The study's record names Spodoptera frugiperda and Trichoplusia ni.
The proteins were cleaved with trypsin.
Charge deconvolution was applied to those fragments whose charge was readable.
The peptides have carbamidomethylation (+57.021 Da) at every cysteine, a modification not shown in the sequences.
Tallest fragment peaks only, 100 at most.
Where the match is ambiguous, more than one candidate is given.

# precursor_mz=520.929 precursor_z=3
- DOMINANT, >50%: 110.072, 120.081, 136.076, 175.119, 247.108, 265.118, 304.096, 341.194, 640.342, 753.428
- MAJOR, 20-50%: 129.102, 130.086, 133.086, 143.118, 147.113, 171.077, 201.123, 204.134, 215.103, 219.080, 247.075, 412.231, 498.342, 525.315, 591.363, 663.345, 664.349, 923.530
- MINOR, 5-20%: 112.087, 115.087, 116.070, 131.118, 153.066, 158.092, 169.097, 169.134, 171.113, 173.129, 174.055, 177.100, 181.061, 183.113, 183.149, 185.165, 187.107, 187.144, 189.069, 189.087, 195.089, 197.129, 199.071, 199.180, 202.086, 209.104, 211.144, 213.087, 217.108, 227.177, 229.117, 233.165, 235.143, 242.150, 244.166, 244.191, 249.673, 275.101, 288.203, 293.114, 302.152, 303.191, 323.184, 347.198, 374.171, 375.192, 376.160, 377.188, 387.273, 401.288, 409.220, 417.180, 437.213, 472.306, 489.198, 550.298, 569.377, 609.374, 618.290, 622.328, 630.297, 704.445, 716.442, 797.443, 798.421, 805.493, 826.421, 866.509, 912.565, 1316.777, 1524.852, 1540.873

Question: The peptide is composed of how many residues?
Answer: 14 amino acid residues.

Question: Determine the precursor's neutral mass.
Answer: Neutral mass = 3 × (m/z − 1.00728) = 1559.765 Da.

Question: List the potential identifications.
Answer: EYVDMGLIDIAHGK (very strong)

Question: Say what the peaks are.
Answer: 110.072 is Imm-H | 129.102 is y1-18 | 130.086 is y1-17 | 136.076 is Imm-Y | 147.113 is y1 | 187.107 is y2-17 | 204.134 is y2 | 265.118 is a2 | 275.101 is b2-18 | 293.114 is b2 | 302.152 is int. MGL | 304.096 is int. DMG | 323.184 is y3-18 | 341.194 is y3 | 374.171 is b3-18 | 412.231 is y4 | 417.180 is int. DMGL | 437.213 is int. DIAH | 489.198 is b4-18 | 525.315 is y5 | 622.328 is y6-18 | 640.342 is y6 | 753.428 is y7 | 866.509 is y8 | 923.530 is y9

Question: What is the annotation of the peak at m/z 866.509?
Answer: Peak at m/z 866.509, assigned y8: the last 8 residues (LIDIAHGK), charge 1+.

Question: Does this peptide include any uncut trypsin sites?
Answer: Missed sites: 0.

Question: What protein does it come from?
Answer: SFRICE_006917 (SFRICE_006917, A0A2H1V0P3, Spodoptera frugiperda), residues 460 to 473; it is shared, with other genes numbering 1.

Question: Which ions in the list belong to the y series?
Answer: y1, y2, y3, y4, y5, y6, y7, y8 and y9.